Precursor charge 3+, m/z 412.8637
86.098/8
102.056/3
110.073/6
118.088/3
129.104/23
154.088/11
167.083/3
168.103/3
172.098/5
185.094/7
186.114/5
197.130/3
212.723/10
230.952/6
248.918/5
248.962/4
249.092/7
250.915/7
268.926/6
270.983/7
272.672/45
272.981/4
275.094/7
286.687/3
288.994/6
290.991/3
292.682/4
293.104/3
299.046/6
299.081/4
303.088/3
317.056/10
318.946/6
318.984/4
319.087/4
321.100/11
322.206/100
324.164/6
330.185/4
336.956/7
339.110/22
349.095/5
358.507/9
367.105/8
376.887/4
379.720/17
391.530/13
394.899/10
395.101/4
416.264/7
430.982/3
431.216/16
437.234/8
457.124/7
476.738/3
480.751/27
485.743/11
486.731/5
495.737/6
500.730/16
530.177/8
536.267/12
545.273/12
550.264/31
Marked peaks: {"imm. E": 102.056, "y(1)": 118.088, "a(2)": 249.092, "y(5)^2+": 286.687, "y(6)^2+": 322.206, "y(7)^2+": 379.720, "precursor-CH4SO^3+": 391.530, "y(4)": 416.264, "y(8)^2+": 437.234, "y(9)^2+": 480.751, "b(5)-CH4SO": 530.177, "y(10)-H2O^2+": 536.267, "y(10)^2+": 545.273}
Leading candidate: M(+15.99)ESDDARAARV (prob. 99%)
PTMs: oxidation on M1; Formula: C47H81N17O20S; Share of listed intensity explained: 35%; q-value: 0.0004; From protein: Protein phosphatase 1 regulatory subunit 14B (PPP1R14B, Q96C90); Residues the ladder does not order: A8-R10

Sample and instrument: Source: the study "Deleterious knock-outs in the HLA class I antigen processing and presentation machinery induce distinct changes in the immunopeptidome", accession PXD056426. The sample comes from Homo sapiens. The workflow contained no protease digestion step. The measurements used Q Exactive HF as the mass spectrometer and HCD for fragmentation.